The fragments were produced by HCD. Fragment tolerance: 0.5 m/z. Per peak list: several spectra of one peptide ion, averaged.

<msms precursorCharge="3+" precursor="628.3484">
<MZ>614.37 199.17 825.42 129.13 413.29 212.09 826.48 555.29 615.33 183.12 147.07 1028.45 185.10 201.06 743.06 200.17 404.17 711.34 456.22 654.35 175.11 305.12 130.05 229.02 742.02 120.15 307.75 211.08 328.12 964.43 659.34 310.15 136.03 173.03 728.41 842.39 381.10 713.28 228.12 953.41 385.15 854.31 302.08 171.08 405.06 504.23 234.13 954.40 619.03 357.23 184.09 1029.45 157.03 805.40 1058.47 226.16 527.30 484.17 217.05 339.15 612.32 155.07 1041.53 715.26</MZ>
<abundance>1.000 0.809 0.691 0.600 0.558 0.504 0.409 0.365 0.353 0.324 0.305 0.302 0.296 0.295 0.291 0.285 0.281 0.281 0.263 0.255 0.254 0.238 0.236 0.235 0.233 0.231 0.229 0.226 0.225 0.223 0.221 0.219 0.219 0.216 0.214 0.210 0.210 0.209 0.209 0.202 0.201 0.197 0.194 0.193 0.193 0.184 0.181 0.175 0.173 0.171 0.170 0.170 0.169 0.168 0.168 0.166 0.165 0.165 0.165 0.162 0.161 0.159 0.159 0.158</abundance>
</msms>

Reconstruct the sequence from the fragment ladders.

The 3+ precursor ion, m/z 628.3484, has neutral mass 1882.023 Da.

The y series is read from the C-terminus and starts from water plus a proton (19.018):
y1 147.07: +128.05 = K/Q
y2 234.13: +87.06 = S
y3 305.12: +70.99 = A
y4 404.17: +99.05 = V
y6 614.37: +210.20 = a gap that may be L/I + P (this step gives no order)
y7 728.41: +114.04 = N
y8 825.42: +97.01 = P
y10 1041.53: +216.11 = a gap that may be C + L/I, or D + T, or E + S (this step gives no order)
Delta (MH+ - last y): 841.50 = an unresolved gap

b series | from N-terminus | start H+ (1.007):
b2 228.12: +227.11 = a gap that may be A + R, or K/Q + V, or L/I + N (this step gives no order)
b3 357.23: +129.11 = E
b4 456.22: +98.99 = V
b5 555.29: +99.07 = V
b6 654.35: +99.06 = V
b7 711.34: +56.99 = G
b8 842.39: +131.05 = M
b10 1058.47: +216.08 = a gap that may be C + L/I, or D + T, or E + S (this step gives no order)

That gives <227.11>EVVVGM<216.08>PN<210.20>VAS(K/Q); these steps do not settle the rest.

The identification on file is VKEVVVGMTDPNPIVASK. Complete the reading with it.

227.11 Da is VK, whose residues add up to 227.163.
216.08 Da is TD, whose residues add up to 216.075.
210.20 Da is PI, whose residues add up to 210.137.
Its calculated mass is 1882.023 Da, and the precursor gives 1882.023.

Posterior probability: 0.99
Assignments:
m/z 147.07: y1+
m/z 234.13: y2+
m/z 305.12: y3+
m/z 404.17: y4+
m/z 614.37: y6+
m/z 307.75: y6++
m/z 728.41: y7+
m/z 825.42: y8+
m/z 413.29: y8++
m/z 1041.53: y10+
m/z 228.12: b2+
m/z 357.23: b3+
m/z 456.22: b4+
m/z 555.29: b5+
m/z 654.35: b6+
m/z 711.34: b7+
m/z 842.39: b8+
m/z 1058.47: b10+
m/z 129.13: y1-H2O+
m/z 217.05: y2-NH3+
m/z 211.08: b2-NH3+
m/z 339.15: b3-H2O+
m/z 527.30: a5+
m/z 826.48: y8+ 13C